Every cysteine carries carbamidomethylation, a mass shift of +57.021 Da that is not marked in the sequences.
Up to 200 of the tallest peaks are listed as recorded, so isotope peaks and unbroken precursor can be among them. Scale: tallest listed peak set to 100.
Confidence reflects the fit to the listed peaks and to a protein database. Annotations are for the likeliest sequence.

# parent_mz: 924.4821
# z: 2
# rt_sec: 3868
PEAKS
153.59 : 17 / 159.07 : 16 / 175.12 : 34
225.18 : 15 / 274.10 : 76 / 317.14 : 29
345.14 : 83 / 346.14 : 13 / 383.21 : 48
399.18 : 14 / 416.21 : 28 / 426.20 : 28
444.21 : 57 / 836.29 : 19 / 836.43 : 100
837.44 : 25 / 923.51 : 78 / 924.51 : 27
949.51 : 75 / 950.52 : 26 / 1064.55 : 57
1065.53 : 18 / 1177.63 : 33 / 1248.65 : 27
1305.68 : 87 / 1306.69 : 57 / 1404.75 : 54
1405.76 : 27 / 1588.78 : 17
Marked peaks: 175.12 [y1], 383.21 [y3], 836.43 [y7], 949.51 [y8], 1064.55 [y9], 1177.63 [y10], 1248.65 [y11], 1305.68 [y12], 1404.75 [y13], 159.07 [b2], 274.10 [b3], 345.14 [b4], 444.21 [b5], 426.20 [b5-H2O], 317.14 [a4], 416.21 [a5], 346.14 [b4 iso1], 837.44 [y7 iso1], 950.52 [y8 iso1], 1306.69 [y12 iso1], 1405.76 [y13 iso1]
Suggested sequence: SADAVVGAIDIPIQDAHR
Confidence: 99%
Alternative assignments: -
Elemental formula: C79H130N24O27; Calculated mass: 1846.9537 Da; Matched intensity: 83%; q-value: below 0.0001; Stretches of unproven order: S1-A2, P12-D15, A16-H17

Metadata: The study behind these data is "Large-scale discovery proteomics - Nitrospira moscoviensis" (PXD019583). The sample originates from Nitrospira moscoviensis. The sample: run type: fraction series; strain: M-1; genome: NZ_CP011801.1; material: cells; medium: NOB mineral salts medium with nitrite; setting: membrane bioreactor, steady state; extract: soluble protein fraction, high pH reversed-phase fractionated; fraction: high pH fraction 8. Protein digestion was performed with trypsin. Acquired on Q Exactive.